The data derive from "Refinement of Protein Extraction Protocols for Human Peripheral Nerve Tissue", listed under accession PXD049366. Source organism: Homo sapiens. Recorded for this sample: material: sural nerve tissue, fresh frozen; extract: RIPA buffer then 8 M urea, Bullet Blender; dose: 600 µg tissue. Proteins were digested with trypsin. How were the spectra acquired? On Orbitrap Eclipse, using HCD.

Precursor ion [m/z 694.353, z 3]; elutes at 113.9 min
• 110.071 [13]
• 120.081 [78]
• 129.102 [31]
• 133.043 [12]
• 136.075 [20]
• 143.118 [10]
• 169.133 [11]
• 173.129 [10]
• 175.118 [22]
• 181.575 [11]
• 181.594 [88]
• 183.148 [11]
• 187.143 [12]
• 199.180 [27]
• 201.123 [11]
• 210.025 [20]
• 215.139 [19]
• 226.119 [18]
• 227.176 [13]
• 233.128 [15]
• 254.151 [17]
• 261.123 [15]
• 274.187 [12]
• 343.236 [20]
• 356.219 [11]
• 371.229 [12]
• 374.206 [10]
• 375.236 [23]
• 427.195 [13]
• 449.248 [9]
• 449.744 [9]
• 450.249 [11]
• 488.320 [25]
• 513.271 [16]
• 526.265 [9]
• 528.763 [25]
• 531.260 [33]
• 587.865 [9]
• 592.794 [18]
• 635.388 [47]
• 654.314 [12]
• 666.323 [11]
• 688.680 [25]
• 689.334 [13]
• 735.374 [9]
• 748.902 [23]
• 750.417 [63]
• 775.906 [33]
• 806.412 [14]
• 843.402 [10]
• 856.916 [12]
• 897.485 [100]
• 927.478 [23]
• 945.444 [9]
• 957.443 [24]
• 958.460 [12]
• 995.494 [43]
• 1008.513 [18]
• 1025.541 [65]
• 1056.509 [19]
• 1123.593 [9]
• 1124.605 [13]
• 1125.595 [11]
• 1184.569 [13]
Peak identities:
175.118 y1
274.187 y2
375.236 y3
488.320 y4
635.388 y5
750.417 y6
897.485 y7
449.248 y7++
1025.541 y8
513.271 y8++
1124.605 y9
775.906 y13++
215.139 b2
371.229 b4
531.260 b5
843.402 b8
957.443 b9
1056.509 b10
1184.569 b11
1008.513 y8-NH3
254.151 b3-H2O
187.143 a2
343.236 a4
688.680 precursor-NH3+++
173.129 TV-CO internal
201.123 TV internal
226.119 PQ internal
427.195 PQSN internal
526.265 PQSNV internal
120.081 imm. F
133.043 imm. C(cam)
Candidate peptides:
  LTGVC(cam)PQSNVQFDFLTVR	99%
Monoisotopic mass: 2080.0412 Da | Matched intensity: 58% | Bonds covered: 13 of 17 | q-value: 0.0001 | Organism: Homo sapiens | Observed mass: 2080.037 Da